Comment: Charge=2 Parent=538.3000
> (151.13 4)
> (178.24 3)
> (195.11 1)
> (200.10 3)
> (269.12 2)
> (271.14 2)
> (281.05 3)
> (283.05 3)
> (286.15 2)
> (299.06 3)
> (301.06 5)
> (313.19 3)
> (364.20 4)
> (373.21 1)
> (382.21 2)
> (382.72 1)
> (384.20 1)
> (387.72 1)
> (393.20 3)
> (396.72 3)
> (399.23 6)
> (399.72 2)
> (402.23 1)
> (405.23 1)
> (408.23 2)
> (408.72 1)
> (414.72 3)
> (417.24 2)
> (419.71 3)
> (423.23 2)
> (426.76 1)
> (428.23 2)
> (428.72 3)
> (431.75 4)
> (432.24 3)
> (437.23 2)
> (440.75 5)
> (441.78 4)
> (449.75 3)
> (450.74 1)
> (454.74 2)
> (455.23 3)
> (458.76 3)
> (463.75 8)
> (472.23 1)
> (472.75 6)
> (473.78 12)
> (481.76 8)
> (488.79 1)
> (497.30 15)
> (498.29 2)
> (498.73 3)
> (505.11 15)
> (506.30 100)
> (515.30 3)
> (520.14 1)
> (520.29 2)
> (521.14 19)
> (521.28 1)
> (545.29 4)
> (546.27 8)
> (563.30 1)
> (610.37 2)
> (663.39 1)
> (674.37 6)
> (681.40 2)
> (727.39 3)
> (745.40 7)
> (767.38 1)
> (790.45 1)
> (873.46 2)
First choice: ERIM[Oxidation]KAQAL - 0.99
PTMs: oxidation on M4; Chemical formula: C45H82N14O14S; Error: -0.1 ppm; Cleavages seen: 8 of 8; Stretches of unproven order: none
Peak annotations: 506.30 is precursor-CH4SO^2+, 473.78 is y8^2+, 463.75 is b8-H2O^2+, 546.27 is b4, 745.40 is b6, 674.37 is b5, 472.75 is b8^2+, 399.23 is b3, 441.78 is y8-CH4SO^2+, 364.20 is b6-H2O^2+, 428.72 is b7-NH3^2+, 313.19 is y3-H2O, 727.39 is b6-H2O, 286.15 is b2, 382.21 is b3-NH3, 873.46 is b7, 437.23 is b7^2+, 610.37 is b5-CH4SO, 269.12 is b2-NH3, 428.23 is b7-H2O^2+, 271.14 is internal AQA, 681.40 is b6-CH4SO, 790.45 is y7, 402.23 is y4, 373.21 is b6^2+

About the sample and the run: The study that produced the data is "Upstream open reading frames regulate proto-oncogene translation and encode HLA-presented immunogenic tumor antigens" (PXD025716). The sample material stems from Homo sapiens. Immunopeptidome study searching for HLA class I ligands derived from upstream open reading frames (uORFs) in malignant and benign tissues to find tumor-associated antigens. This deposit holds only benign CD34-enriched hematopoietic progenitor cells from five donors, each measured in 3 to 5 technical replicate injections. Sample conditions: material: CD34-enriched hematopoietic progenitor cells from mobilized blood; clinical group: benign (no hematological malignancy); extract: HLA class I peptides (W6/32 immunoaffinity); method: nano-LC-MS/MS, Orbitrap Fusion Lumos, CID, positive. Keep in mind that nobody digested this sample with a protease before measuring it. Peptides were fragmented with CID.